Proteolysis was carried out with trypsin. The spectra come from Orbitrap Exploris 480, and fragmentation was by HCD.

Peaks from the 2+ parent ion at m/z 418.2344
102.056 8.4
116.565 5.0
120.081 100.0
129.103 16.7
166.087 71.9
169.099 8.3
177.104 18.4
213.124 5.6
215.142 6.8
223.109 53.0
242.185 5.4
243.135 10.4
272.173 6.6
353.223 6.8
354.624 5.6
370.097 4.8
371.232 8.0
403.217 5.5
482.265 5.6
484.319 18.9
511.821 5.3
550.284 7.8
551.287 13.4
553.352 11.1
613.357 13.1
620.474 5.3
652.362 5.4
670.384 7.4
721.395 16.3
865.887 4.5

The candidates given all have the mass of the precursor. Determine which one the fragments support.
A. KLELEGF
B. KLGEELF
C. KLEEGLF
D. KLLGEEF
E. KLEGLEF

Best fit: A

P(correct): 0.98
Fragment matches: 120.081 -> F immonium; 166.087 -> y1; 223.109 -> y2; 484.319 -> b4; 613.357 -> b5; 243.135 -> LE internal; 102.056 -> E immonium; 371.232 -> b3; 670.384 -> b6; 353.223 -> b3-H2O; 215.142 -> LE-CO internal; 652.362 -> b6-H2O; 242.185 -> b2